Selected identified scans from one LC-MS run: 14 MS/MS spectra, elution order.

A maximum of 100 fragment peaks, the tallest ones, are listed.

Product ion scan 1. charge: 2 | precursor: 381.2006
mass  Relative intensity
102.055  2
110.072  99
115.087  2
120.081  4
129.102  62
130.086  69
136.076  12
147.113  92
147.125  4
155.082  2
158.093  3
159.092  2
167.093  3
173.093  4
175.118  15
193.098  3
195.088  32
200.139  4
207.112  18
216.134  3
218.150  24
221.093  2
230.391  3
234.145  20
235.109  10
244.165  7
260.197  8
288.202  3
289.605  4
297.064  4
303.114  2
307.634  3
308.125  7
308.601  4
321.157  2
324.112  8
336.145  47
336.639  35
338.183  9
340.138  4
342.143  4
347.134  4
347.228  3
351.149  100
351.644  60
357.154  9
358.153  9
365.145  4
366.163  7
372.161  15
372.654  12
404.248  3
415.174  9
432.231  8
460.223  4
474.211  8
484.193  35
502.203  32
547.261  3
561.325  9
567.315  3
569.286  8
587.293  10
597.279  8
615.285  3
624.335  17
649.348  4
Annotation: y(1) +K 147.113, y(2) +I 260.197, y(3) +S 347.228, y(4) +G 404.248, y(5) +Y 567.315, y(6) +G 624.335, b(2) +HG 195.088, b(3) +Y 358.153, b(4) +G 415.174, b(5) +S 502.203, b(6) +I 615.285, y(1)-H2O 129.102, y(1)-NH3 130.086, b(3)-H2O 340.138, b(5)-H2O 484.193, b(6)-H2O 597.279, a(2) 167.093, a(5) 474.211, a(6) 587.293, GY-CO internal 193.098, GY internal 221.093, YGS internal 308.125, GYGS internal 365.145, immonium H 110.072, immonium Y 136.076
Best candidate: HGYGSIK (0.99)
PTMs: none
Neutral mass: 760.387 Da
Order not fixed by the main ion series: none

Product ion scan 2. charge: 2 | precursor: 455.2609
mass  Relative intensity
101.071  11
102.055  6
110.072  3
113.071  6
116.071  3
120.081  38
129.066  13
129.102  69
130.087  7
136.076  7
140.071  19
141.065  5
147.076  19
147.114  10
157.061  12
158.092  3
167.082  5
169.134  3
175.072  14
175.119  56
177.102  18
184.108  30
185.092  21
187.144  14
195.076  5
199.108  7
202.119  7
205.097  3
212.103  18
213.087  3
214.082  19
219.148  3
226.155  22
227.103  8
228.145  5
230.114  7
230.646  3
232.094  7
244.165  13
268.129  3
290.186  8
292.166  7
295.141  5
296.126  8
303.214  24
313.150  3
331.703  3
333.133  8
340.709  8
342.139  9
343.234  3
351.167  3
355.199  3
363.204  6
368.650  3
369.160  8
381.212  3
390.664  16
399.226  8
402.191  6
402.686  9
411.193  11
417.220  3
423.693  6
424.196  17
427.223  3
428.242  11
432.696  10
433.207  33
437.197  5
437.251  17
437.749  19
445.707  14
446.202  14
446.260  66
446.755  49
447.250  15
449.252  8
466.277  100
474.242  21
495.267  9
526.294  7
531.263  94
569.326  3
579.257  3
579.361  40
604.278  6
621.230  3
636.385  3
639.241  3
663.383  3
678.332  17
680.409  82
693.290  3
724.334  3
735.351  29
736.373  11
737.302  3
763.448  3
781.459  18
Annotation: y(1) +R 175.119, y(2) +K 303.214, y(3) +Y 466.277, y(4) +I 579.361, y(4)++ 290.186, y(5) +T 680.409, y(5)++ 340.709, y(6) +T 781.459, b(2) +QT 230.114, y(1)-NH3 158.092, y(3)-NH3 449.252, y(5)-NH3 663.383, y(5)-H2O++ 331.703, y(6)-H2O 763.448, b(2)-H2O 212.103, b(2)-NH3 213.087, b(3)-H2O 313.150, b(4)-NH3 427.223, a(1) 101.071, a(2) 202.119, p-H2O++ 446.260, immonium Y 136.076
Best candidate: QTTIYKR (0.99)
PTMs: none
Neutral mass: 908.507 Da
Order not fixed by the main ion series: none

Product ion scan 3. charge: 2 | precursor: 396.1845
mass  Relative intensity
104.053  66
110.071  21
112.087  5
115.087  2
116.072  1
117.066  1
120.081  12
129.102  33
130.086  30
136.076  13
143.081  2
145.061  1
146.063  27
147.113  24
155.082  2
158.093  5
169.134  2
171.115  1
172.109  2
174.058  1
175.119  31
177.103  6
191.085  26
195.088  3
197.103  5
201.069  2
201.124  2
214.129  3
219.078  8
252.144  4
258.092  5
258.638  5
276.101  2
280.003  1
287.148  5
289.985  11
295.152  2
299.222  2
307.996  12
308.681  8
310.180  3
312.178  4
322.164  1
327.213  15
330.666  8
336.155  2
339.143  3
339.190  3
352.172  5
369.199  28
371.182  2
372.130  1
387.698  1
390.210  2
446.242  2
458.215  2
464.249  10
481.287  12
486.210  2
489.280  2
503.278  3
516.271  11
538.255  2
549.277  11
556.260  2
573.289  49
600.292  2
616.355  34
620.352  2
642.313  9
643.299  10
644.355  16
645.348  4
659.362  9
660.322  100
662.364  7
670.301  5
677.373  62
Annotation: y(1) +R 175.119, y(2) +H 312.178, y(3) +G 369.199, y(4) +F 516.271, y(4)++ 258.638, y(5) +G 573.289, y(5)++ 287.148, y(6) +S 660.322, y(6)++ 330.666, b(2) +MS 219.078, b(3) +G 276.101, y(1)-NH3 158.093, y(2)-NH3 295.152, y(3)-NH3 352.172, y(5)-NH3 556.260, y(6)-H2O 642.313, y(6)-NH3 643.299, b(2)-H2O 201.069, b(3)-H2O 258.092, a(2) 191.085, SG-CO internal 117.066, SG internal 145.061, GH internal 195.088, immonium M 104.053, immonium H 110.071, immonium R-NH3 112.087, immonium F 120.081
Best candidate: MSGFGHR (0.99)
PTMs: none
Neutral mass: 790.354 Da
Order not fixed by the main ion series: none

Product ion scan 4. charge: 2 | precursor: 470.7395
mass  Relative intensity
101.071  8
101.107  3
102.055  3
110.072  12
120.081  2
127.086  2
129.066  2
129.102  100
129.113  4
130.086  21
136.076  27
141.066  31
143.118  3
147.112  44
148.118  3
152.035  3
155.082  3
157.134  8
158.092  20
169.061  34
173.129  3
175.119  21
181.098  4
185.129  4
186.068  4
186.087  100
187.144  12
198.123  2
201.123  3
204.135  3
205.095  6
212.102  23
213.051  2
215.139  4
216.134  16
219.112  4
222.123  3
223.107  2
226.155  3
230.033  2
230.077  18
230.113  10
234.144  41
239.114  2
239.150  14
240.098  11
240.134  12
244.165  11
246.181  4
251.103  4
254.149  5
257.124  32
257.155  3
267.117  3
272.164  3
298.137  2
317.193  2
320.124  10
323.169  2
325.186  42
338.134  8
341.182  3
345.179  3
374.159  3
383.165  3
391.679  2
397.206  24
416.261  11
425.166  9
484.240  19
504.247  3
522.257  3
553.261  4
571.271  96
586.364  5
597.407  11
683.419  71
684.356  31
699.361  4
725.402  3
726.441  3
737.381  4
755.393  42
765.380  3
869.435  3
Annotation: y(1) +K 147.112, y(2) +S 234.144, y(3) +Y 397.206, y(4) +S 484.240, y(5) +S 571.271, y(6) +I 684.356, y(7) +A 755.393, y(8) +N 869.435, b(2) +AN 186.087, b(3) +A 257.124, y(1)-H2O 129.102, y(1)-NH3 130.086, y(2)-H2O 216.134, y(5)-H2O 553.261, y(7)-H2O 737.381, b(2)-NH3 169.061, b(3)-H2O 239.114, b(3)-NH3 240.098, a(2) 158.092, AI-CO internal 157.134, IS-CO internal 173.129, AI internal 185.129, IS internal 201.123, SY-CO internal 223.107, SY internal 251.103, SSY-H2O internal 320.124, SSY internal 338.134, SSYS internal 425.166, immonium K 101.107, immonium Y 136.076, y(1) 13C 148.118
Best candidate: ANAISSYSK (0.99)
PTMs: none
Neutral mass: 939.464 Da
Order not fixed by the main ion series: none

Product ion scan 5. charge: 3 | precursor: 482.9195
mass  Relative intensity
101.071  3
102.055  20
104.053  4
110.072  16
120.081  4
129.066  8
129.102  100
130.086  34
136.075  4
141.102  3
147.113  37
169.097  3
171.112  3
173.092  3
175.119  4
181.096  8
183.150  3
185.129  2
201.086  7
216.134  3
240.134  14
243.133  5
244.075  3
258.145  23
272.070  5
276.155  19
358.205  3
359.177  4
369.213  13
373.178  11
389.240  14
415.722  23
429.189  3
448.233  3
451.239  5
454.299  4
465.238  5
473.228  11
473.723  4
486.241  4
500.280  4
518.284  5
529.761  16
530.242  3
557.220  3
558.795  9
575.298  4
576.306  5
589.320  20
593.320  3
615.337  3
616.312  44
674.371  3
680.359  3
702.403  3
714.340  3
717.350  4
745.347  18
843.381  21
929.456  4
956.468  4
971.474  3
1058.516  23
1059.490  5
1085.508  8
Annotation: y(1) +K 147.113, y(2) +E 276.155, y(3) +I 389.240, y(4) +E 518.284, y(5) +A 589.320, y(6) +I 702.403, y(9)++ +REE 558.795, y(11)++ +KD 680.359, b(2) +SK 216.134, b(5) +DRE 616.312, b(6) +E 745.347, b(6)++ 373.178, b(8) +IA 929.456, b(8)++ 465.238, b(9) +E 1058.516, b(9)++ 529.761, y(1)-H2O 129.102, y(1)-NH3 130.086, y(2)-H2O 258.145, y(4)-H2O 500.280, a(6) 717.350, AE-CO internal 173.092, IA internal 185.129, AE internal 201.086, EI internal 243.133, immonium E 102.055
Best candidate: SKDREEIAEIEK (0.99)
PTMs: none
Neutral mass: 1445.737 Da
Order not fixed by the main ion series: R4-E5

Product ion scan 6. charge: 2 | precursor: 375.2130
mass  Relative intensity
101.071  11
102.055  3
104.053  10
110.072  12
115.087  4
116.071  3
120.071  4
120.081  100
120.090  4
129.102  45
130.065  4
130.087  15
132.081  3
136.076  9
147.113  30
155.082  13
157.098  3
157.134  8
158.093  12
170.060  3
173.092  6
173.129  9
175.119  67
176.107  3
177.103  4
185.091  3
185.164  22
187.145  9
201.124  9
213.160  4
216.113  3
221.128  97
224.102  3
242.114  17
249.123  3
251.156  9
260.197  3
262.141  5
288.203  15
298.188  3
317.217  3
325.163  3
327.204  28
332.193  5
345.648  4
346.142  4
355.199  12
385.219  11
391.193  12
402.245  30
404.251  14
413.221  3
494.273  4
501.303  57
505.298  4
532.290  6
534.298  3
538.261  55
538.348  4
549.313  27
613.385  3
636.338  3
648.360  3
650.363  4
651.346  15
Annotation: y(1) +K 147.113, y(2) +I 260.197, y(3) +G 317.217, y(4) +S 404.251, y(5) +P 501.303, y(5)++ 251.156, b(2) +TF 249.123, y(1)-H2O 129.102, y(1)-NH3 130.087, a(2) 221.128, PSG-H2O internal 224.102, PSG internal 242.114, PSGI internal 355.199, immonium F 120.081
Best candidate: TFPSGIK (0.98)
PTMs: none
Neutral mass: 748.411 Da
Order not fixed by the main ion series: T1-F2

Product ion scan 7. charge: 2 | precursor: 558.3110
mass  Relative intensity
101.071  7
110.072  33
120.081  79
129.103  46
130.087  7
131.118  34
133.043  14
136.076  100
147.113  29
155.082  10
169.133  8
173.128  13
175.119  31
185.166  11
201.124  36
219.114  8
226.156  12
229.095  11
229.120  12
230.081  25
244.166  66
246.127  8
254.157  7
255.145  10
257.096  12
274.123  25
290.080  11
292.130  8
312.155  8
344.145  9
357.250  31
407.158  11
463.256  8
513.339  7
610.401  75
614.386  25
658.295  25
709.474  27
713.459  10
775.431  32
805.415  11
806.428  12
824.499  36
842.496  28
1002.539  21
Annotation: y(1) +K 147.113, y(2) +P 244.166, y(3) +L 357.250, y(5) +GV 513.339, y(6) +T 614.386, y(7) +V 713.459, y(8) +E 842.496, y(9) +C[Carbamidomethyl] 1002.539, b(2) +IC[Carbamidomethyl] 274.123, y(1)-H2O 129.103, y(1)-NH3 130.087, y(2)-H2O 226.156, y(8)-H2O 824.499, a(2) 246.127, immonium C(cam) 133.043
Best candidate: IC[Carbamidomethyl]EVTGVLPK (0.99)
PTMs: carbamidomethylation on C2
Neutral mass: 1114.607 Da
Order not fixed by the main ion series: G6-V7

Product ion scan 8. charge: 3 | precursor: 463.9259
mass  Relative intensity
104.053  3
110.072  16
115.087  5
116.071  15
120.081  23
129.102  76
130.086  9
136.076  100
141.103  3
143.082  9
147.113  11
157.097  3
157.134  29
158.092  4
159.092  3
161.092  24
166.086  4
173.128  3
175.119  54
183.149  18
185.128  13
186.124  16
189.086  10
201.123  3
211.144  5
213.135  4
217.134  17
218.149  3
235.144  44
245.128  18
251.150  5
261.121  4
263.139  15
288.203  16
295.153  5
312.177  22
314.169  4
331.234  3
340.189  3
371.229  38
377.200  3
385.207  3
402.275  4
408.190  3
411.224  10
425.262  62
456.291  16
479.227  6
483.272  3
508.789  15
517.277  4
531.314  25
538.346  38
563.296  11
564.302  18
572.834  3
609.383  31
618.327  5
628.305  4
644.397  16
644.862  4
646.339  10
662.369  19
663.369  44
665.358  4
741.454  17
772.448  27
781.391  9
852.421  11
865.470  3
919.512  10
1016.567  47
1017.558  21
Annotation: y(1) +R 175.119, y(2) +H 312.177, y(3) +L 425.262, y(3)++ 213.135, y(4) +I 538.346, y(5) +A 609.383, y(6) +Y 772.448, y(7) +F 919.512, y(8) +P 1016.567, y(8)++ 508.789, y(9)++ +K 572.834, y(11)++ +SG 644.862, b(2) +TS 189.086, b(6) 618.327, b(7) +Y 781.391, b(8) +A 852.421, y(1)-NH3 158.092, y(2)-NH3 295.153, a(2) 161.092, AI-CO internal 157.134, AI internal 185.128, GK internal 186.124, PF-CO internal 217.134, PF internal 245.128, LH internal 251.150, PFY internal 408.190, PFYA internal 479.227, immonium H 110.072, immonium F 120.081, immonium Y 136.076
Best candidate: TSGKPFYAILHR (0.99)
PTMs: none
Neutral mass: 1388.756 Da
Order not fixed by the main ion series: none

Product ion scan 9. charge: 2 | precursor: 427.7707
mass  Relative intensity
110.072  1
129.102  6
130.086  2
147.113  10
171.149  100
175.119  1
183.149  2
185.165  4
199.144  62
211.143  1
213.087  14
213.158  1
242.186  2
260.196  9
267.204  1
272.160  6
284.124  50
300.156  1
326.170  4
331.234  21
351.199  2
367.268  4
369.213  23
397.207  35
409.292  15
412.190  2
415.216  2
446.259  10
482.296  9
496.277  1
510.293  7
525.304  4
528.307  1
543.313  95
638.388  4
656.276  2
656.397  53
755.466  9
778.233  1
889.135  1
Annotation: y(1) +K 147.113, y(4) +ALD 446.259, y(5) +P 543.313, y(5)++ 272.160, y(6) +I 656.397, y(7) +V 755.466, b(2) +VV 199.144, y(1)-H2O 129.102, y(1)-NH3 130.086, y(5)-H2O 525.304, y(6)-H2O 638.388, a(2) 171.149, IP-CO internal 183.149, VI-CO internal 185.165, IP internal 211.143, VI internal 213.158, ALD internal 300.156, PALD internal 397.207
Best candidate: VVIPALDK (0.90) / VVIPADLK (0.10)
PTMs: none
Neutral mass: 853.527 Da
Order not fixed by the main ion series: A5-D7

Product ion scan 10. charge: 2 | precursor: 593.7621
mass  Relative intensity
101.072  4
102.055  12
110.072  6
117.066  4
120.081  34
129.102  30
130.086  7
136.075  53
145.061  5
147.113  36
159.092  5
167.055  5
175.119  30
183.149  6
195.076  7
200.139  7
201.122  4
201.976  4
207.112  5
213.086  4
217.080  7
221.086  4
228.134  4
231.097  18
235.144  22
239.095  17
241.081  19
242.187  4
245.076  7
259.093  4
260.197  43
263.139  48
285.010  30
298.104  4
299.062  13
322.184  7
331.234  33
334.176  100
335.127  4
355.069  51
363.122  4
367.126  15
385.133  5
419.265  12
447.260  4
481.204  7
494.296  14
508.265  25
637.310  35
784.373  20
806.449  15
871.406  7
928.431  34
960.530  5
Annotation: y(1) +R 175.119, y(2) +F 322.184, y(3) +W 508.265, y(4) +E 637.310, y(5) +F 784.373, y(6) +S 871.406, y(7) +G 928.431, b(2) +EE 259.093, b(2)-H2O 241.081, b(3)-H2O 298.104, b(4)-H2O 385.133, a(1) 102.055, a(2) 231.097, immonium F 120.081, immonium W 159.092
Best candidate: EEGSFEWFR (0.99)
PTMs: none
Neutral mass: 1185.510 Da
Order not fixed by the main ion series: none

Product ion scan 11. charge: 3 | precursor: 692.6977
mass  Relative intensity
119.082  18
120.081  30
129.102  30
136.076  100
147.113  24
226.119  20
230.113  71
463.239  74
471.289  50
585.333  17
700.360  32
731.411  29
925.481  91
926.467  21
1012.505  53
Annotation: y(1) +K 147.113, y(4) +PQV 471.289, y(5) +N 585.333, y(6) +D 700.360, y(8) +PQ 925.481, y(8)++ 463.239, y(9) +S 1012.505, b(2) +TQ 230.113, b(7) 731.411, y(1)-H2O 129.102, PQ internal 226.119, immonium F 120.081, immonium Y 136.076
Best candidate: TQIAGFLYGLSPQDNPQVK (0.90)
PTMs: none
Neutral mass: 2075.071 Da
Order not fixed by the main ion series: T1-Q2, I3-L7, Y8-L10, P12-Q13, P16-V18

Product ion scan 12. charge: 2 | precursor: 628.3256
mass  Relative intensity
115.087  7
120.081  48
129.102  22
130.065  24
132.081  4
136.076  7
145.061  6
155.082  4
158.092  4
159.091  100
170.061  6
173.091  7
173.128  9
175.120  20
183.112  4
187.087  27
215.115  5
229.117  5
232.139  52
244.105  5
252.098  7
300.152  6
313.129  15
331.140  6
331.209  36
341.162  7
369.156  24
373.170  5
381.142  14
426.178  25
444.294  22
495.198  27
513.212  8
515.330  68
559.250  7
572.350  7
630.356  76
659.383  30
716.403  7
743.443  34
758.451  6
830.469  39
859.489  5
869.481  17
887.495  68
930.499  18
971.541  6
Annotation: y(1) +R 175.120, y(2) +G 232.139, y(3) +V 331.209, y(4) +L 444.294, y(5) +A 515.330, y(6) +D 630.356, y(7) +L 743.443, y(8) +S 830.469, y(9) +G 887.495, b(3) +[Gln->pyro-Glu]-QAW 369.156, b(4) +G 426.178, b(5) +S 513.212, y(1)-NH3 158.092, y(2)-NH3 215.115, y(9)-H2O 869.481, b(5)-H2O 495.198, a(2) 155.082, a(3) 341.162, GS internal 145.061, LD internal 229.117, WGS-H2O internal 313.129, WGS internal 331.140, GSLD internal 373.170, immonium W 159.091
Best candidate: [Gln->pyro-Glu]-QAWGSLDALVGR (0.99)
PTMs: cyclisation to pyroglutamate on the N-terminus
Neutral mass: 1254.637 Da
Order not fixed by the main ion series: Q1-W3

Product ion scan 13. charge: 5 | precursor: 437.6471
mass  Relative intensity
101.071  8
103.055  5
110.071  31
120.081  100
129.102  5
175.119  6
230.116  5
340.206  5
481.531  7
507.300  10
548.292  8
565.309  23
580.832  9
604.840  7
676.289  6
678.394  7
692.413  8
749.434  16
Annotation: y(1) +R 175.119, y(4) +DKF 565.309, y(5) +L 678.394, y(6) +A 749.434, y(9)++ +AFQ 548.292, y(10)++ +L 604.840, b(10)++ 580.832, immonium Q 101.071, immonium H 110.071, immonium F 120.081
Best candidate: FDRPPLLHLAFQALDKFR (0.90)
PTMs: none
Neutral mass: 2183.199 Da
Order not fixed by the main ion series: F1-H8, F11-Q12, D15-F17

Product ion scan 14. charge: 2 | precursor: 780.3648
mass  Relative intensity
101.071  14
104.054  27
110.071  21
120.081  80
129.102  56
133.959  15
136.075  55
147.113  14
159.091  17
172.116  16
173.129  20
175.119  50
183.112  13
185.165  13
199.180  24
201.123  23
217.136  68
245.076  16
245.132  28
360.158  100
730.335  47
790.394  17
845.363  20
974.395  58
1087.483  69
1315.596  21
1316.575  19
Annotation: y(1) +R 175.119, y(5) 730.335, y(6) +D 845.363, y(7) +E 974.395, y(8) +L 1087.483, y(10) +DI 1315.596, b(2) +ML 245.132, b(3) +D 360.158, a(2) 217.136, ED internal 245.076, immonium M 104.054, immonium F 120.081, immonium Y 136.075
Best candidate: MLDILEDYMNFR (0.99)
PTMs: none
Neutral mass: 1558.715 Da
Order not fixed by the main ion series: M1-L2, Y8-F11

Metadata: The proteins underwent trypsin digestion. Run on Q Exactive.